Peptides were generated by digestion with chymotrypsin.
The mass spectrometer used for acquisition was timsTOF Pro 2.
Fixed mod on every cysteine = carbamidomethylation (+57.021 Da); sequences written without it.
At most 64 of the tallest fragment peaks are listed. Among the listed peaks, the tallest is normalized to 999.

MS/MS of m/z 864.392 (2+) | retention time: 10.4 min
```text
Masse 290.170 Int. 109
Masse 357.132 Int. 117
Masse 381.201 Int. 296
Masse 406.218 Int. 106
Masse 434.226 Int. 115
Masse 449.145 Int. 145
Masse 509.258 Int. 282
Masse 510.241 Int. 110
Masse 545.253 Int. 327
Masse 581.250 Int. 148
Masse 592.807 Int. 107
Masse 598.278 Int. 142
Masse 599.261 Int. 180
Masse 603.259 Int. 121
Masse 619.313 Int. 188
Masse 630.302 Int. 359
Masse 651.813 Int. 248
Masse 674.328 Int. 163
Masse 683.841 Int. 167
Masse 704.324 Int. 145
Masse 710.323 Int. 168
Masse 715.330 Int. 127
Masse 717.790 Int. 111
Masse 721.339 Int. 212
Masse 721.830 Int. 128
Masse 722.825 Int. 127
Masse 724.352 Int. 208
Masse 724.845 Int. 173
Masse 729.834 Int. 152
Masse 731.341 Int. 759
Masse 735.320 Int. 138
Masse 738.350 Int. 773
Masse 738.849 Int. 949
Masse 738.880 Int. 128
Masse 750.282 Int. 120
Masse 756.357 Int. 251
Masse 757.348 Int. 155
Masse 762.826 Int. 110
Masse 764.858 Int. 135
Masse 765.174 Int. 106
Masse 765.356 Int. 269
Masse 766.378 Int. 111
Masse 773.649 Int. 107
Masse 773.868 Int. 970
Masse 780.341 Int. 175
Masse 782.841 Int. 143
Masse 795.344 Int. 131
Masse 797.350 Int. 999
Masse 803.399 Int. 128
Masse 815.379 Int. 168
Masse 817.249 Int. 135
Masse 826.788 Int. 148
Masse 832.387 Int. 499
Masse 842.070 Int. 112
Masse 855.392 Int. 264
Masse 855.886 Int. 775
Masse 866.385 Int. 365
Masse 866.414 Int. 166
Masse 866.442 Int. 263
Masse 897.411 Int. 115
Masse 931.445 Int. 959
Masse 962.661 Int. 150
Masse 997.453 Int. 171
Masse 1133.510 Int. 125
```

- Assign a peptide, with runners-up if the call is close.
  SGDNKQTTVSNSQQAY (confidence 0.99)

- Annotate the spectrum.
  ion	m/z
b6	630.30
b13++	674.33
y6	710.32
b14-NH3++	729.83
b7	731.34
b14++	738.35
b14++ 13C	738.85
b15-H2O++	764.86
b15-NH3++	765.36
b15++	773.87
y7-NH3	780.34
y7	797.35
b8-NH3	815.38
b8	832.39
precursor-H2O++	855.39
precursor-NH3++	855.89
b9	931.45
y9	997.45

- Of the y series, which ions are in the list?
  y6, y7 and y9.

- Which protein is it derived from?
  14-3-3 protein beta/alpha (YWHAB, P31946), residues 136 to 151.